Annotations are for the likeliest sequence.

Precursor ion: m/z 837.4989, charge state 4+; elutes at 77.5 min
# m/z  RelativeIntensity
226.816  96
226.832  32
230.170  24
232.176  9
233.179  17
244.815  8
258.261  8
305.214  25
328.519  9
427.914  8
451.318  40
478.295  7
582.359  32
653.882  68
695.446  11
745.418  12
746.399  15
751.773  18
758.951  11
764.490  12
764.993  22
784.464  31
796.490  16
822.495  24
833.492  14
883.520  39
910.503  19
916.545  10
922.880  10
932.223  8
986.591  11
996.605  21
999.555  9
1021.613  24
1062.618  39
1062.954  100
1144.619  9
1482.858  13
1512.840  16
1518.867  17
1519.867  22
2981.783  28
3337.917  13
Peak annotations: [(653.882, "b7++"), (451.318, "y1"), (883.520, "y5"), (582.359, "y2"), (784.464, "b14+++"), (305.214, "cleaved tag"), (996.605, "y6"), (910.503, "b12++"), (796.490, "y4"), (746.399, "b5"), (764.490, "y8++"), (758.951, "b9++"), (695.446, "y3")]
Top hit: (+304.21)-SGPAEQK(+304.21)PLSTDK(+304.21)VISTLMK(+304.21)
Assignment confidence: 99%
Theoretical neutral mass: 3345.9688 Da
Precursor error: -0.7 ppm
Explained intensity: 35%
Bonds covered: 10 of 19
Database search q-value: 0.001
Organism: Bdellovibrio bacteriovorus
Neutral mass: 3345.966 Da

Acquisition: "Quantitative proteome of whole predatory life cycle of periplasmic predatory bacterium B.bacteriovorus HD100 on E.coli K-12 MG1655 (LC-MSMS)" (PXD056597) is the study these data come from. Source organism: Bdellovibrio bacteriovorus HD100. Conditions of this sample: strain: HD100 and K-12 MG1655; material: cell pellet; genotype: wild type; medium: Ca/HEPES buffer. Digestion was done with trypsin. Acquisition was done on Orbitrap Fusion Lumos.